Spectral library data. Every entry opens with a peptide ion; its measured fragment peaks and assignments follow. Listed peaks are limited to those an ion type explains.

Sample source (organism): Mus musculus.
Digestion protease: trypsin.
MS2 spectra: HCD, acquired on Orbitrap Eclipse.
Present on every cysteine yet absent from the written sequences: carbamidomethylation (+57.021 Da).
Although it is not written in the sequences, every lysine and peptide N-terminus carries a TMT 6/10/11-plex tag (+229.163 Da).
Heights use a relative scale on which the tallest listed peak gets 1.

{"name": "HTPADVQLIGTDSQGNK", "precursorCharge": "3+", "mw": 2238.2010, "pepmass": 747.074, "mzs": [110.071,228.134,230.170,284.124,318.687,339.234,367.195,367.229,376.200,376.276,425.735,440.282,468.277,489.764,490.318,547.340,636.366,658.372,675.399,733.383,751.393,762.430,822.467,850.462,877.457,978.517,1035.526], "intensities": [0.06,0.05,1.00,0.18,0.09,0.08,0.29,0.33,0.80,0.28,0.10,0.06,0.53,0.09,0.10,0.34,0.09,0.07,0.06,0.08,0.81,0.14,0.05,0.25,0.05,0.21,0.11], "ann": ["immonium H","internal VQ","intact tag","internal PAD","b4++","a1+","b5-H2O++","b1+","b5++","y1+","b6++","a2+","b2+","b7++","y2+","y3+","b4+","y4-NH3+","y4+","b5-H2O+","b5+","y5+","a6+","b6+","y6+","b7+","y8+"]}
Confidence: 0.95

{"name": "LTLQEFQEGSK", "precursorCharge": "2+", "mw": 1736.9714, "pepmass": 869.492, "mzs": [230.170,258.108,315.259,343.254,376.276,416.307,426.291,444.302,463.308,520.329,529.391,557.386,649.372,657.450,685.445,777.430,786.492,814.487,924.499,925.501,961.556,1053.541], "intensities": [1.00,0.04,0.20,0.30,0.18,0.06,0.05,0.30,0.06,0.19,0.06,0.12,0.10,0.04,0.14,0.05,0.04,0.13,0.07,0.08,0.04,0.04], "ann": ["intact tag","internal QE","a1+","b1+","y1+","a2+","b2-H2O+","b2+","y2+","y3+","a3+","b3+","y4+","a4+","b4+","y5+","a5+","b5+","y6+","y6+ isotope","b6+","y7+"]}
Confidence: 0.99

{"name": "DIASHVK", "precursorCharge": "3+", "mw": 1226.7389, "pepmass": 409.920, "mzs": [110.071,197.103,207.087,209.140,225.098,230.170,237.134,306.705,345.197,359.249,376.275,430.286,458.281,475.344,501.323,529.318,588.355,598.339,612.403,616.350,699.435], "intensities": [1.00,0.04,0.02,0.08,0.05,0.39,0.03,0.04,0.66,0.03,0.63,0.25,0.45,0.48,0.10,0.49,0.18,0.22,0.03,0.35,0.02], "ann": ["immonium H","internal SH-CO","internal SH-H2O","internal HV-CO","internal SH","intact tag","internal HV","y3++","b1+","y1-NH3+","y1+","a2+","b2+","y2+","a3+","b3+","a4+","b4-H2O+","y3+","b4+","y4+"]}
Confidence: 0.99

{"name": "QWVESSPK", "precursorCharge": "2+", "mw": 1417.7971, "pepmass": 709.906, "mzs": [230.170,330.234,358.228,376.275,473.328,516.312,544.307,560.360,615.381,643.375,647.391,744.422,758.423,772.417,776.434,859.449,875.501,918.486,928.471,946.481,1061.578], "intensities": [1.00,0.23,0.45,0.20,0.38,0.09,0.22,0.06,0.05,0.10,0.09,0.03,0.03,0.11,0.07,0.07,0.05,0.03,0.03,0.03,0.04], "ann": ["intact tag","a1+","b1+","y1+","y2+","a2+","b2+","y3+","a3+","b3+","y4+","a4+","y5-H2O+","b4+","y5+","b5+","y6+","a6+","b6-H2O+","b6+","y7+"]}
Confidence: 0.99

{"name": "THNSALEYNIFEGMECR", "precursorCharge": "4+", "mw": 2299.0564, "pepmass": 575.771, "mzs": [110.071,120.081,136.076,158.092,175.119,230.170,318.123,335.149,370.698,427.240,464.192,477.232,491.761,573.293,595.232,630.314,652.253,763.285,781.296,853.472,928.364,982.514,1259.619], "intensities": [0.41,1.00,0.33,0.11,0.30,0.65,0.14,0.31,0.16,0.24,0.15,0.23,0.48,0.22,0.08,0.27,0.56,0.12,0.48,0.07,0.19,0.17,0.07], "ann": ["immonium H","immonium F","immonium Y","y1-NH3+","y1+","intact tag","y2-NH3+","y2+","b5++","b6++","y3+","internal ALEY","b7++","b8++","y4+","b9++","y5+","y6-H2O+","y6+","b6+","y7+","b7+","b9+"]}
Confidence: 0.99

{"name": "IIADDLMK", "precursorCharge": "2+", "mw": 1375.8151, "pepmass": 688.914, "mzs": [230.170,302.098,315.259,343.254,376.276,415.182,428.343,456.338,507.316,527.375,620.400,642.402,735.427,757.429,842.518,850.454,870.513,921.491,1001.553,1034.575], "intensities": [1.00,0.03,0.35,0.45,0.31,0.04,0.04,0.20,0.14,0.08,0.24,0.19,0.19,0.40,0.03,0.09,0.13,0.17,0.06,0.23], "ann": ["intact tag","internal ADD","a1+","b1+","y1+","internal IADD","a2+","b2+","y2+","b3+","y3+","b4+","y4+","b5+","a6+","y5+","b6+","y6+","b7+","y7+"]}
Confidence: 0.99